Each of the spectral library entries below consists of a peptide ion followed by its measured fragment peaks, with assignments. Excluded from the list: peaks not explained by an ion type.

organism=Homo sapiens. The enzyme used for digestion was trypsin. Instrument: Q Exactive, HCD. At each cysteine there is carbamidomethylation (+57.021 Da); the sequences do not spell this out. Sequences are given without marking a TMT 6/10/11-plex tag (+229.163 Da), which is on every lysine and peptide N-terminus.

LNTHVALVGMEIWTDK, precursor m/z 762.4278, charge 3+
159.09	7	imm W
189.07	2	internal GM
230.17	47	whole tag
315.26	2	a1
318.11	2	internal GME
339.20	6	b4-H2O++
343.26	5	b1
348.21	84	b4++
376.28	54	y1
397.74	55	b5++
433.26	100	b6++
457.30	7	b2
489.80	28	b7++
491.30	15	y2
530.35	4	a3
539.34	8	b8++
540.33	4	b3-H2O
558.35	22	b3
567.85	24	b9++
592.35	27	y3
667.41	6	a4
695.41	28	b4
697.89	4	b11++
778.43	37	y4
794.48	11	b5
865.51	13	b6
891.52	11	y5
978.60	7	b7
1020.56	5	y6
1077.66	2	b8
1134.68	2	b9
1208.62	10	y8
How sure: 0.99